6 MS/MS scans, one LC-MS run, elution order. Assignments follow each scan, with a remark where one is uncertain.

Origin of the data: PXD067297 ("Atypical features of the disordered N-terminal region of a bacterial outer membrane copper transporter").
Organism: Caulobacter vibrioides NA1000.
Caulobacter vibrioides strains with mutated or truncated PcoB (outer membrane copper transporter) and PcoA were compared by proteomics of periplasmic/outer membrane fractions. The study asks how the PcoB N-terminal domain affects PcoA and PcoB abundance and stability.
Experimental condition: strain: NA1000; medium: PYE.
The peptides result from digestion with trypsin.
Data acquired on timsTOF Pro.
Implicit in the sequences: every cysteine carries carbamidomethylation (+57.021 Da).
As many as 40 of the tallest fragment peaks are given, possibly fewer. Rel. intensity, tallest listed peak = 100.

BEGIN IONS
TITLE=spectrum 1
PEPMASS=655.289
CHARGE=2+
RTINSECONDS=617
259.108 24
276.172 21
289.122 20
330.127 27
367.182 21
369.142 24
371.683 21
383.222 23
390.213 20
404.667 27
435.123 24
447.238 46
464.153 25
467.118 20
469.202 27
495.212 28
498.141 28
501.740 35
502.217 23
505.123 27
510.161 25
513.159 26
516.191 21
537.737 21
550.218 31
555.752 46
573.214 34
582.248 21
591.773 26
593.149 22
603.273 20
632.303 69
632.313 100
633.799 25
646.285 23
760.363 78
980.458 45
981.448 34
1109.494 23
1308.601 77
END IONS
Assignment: none found

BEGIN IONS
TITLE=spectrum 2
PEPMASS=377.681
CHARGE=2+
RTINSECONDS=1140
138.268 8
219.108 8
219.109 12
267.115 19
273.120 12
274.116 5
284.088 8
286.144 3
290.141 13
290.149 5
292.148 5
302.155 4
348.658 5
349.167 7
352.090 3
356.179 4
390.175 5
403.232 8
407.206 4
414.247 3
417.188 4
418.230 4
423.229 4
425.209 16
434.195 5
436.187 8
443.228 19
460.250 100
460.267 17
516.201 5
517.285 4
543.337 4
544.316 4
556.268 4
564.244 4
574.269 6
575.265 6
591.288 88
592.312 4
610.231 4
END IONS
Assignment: no confident match

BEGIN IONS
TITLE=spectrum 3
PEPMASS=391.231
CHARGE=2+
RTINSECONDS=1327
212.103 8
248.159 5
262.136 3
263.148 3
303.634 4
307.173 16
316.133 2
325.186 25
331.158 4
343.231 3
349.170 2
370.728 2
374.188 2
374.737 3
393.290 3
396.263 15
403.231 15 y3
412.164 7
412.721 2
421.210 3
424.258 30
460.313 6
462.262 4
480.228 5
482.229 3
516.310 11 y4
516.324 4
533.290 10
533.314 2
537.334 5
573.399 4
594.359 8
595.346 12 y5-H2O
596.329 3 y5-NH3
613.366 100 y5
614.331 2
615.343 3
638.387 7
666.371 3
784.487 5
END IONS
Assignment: APPILDR
Estimated confidence: tentative, 40%
Alternatives: none of these, tentative, 60%

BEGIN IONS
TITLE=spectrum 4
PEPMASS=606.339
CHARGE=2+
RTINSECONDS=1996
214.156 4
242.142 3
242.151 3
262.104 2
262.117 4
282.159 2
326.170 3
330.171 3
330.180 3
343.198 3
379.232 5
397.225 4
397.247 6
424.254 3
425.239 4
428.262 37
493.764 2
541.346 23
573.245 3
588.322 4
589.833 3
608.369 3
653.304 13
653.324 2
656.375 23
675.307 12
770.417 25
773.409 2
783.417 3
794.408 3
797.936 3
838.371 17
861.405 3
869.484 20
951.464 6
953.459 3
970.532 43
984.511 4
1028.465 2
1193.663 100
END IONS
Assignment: none found

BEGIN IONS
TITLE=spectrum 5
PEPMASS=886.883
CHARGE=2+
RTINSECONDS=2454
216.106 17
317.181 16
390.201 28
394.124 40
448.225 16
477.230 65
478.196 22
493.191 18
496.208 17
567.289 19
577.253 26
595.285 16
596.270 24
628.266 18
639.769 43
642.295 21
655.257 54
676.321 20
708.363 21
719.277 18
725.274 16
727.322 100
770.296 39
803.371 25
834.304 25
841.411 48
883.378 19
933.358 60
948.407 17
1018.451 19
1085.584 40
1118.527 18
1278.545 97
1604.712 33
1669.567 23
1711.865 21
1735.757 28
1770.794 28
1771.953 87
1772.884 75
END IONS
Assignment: unidentified

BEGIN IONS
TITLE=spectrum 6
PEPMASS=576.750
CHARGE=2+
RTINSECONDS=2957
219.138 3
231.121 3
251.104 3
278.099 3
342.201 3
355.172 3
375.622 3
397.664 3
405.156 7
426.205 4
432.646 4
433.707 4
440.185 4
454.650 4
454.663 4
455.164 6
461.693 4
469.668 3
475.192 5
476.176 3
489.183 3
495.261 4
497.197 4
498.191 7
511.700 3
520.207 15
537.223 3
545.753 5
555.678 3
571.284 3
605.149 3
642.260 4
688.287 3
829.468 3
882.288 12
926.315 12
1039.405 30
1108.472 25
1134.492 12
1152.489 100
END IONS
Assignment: not identified